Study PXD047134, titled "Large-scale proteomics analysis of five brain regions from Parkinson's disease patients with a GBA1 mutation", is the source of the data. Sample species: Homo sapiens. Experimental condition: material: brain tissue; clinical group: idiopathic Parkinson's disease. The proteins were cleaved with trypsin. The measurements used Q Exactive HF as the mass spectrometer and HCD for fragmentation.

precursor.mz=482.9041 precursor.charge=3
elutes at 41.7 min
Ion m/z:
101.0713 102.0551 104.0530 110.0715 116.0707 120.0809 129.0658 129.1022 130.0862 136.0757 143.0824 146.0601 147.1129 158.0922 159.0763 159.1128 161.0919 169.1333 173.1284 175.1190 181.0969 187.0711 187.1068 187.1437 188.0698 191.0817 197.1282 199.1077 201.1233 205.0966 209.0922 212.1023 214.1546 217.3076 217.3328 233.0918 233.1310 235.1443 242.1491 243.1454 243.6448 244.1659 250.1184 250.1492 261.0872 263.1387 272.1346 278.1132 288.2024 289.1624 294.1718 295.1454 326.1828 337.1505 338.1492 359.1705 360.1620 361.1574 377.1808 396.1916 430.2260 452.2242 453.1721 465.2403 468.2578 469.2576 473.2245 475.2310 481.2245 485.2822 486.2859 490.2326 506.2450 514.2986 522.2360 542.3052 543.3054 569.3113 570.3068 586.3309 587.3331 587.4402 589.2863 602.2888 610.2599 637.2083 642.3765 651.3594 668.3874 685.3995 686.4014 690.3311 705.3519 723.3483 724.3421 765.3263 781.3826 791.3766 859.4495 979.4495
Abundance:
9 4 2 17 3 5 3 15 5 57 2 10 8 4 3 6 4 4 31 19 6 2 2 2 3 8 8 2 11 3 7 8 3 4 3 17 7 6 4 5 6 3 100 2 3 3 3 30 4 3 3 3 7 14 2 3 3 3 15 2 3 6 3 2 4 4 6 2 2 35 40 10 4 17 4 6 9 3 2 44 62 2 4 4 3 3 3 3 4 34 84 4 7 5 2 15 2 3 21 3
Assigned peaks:
m/z 101.0713: Imm-Q
m/z 102.0551: a1
m/z 110.0715: Imm-H
m/z 136.0757: Imm-Y
m/z 158.0922: y1-NH3
m/z 175.1190: y1
m/z 199.1077: a2
m/z 209.0922: b2-H2O
m/z 272.1346: y2-NH3
m/z 289.1624: y2
m/z 295.1454: y4(2+)
m/z 337.1505: b3-H2O
m/z 396.1916: y6(2+)
m/z 452.2242: y3
m/z 481.2245: y8-H2O(2+)
m/z 490.2326: y8(2+)
m/z 589.2863: y4
m/z 602.2888: y10-NH3(2+)
m/z 690.3311: y5
m/z 791.3766: y6
m/z 979.4495: y8
Proposed sequence: EPQISTTTHYNR (99%)
Chemical formula: C61H95N19O22
Calculated monoisotopic mass: 1445.6899 Da
Share of listed intensity explained: 18%
Protein: Receptor-type tyrosine-protein phosphatase zeta (PTPRZ1, P23471)
Protein positions: 458-469
Organism: Homo sapiens
Probably co-isolated: NYVTPVNR (2+), giving b2 278.1132, b3 377.1808, y4 485.2822, y5 586.3309, y6 685.3995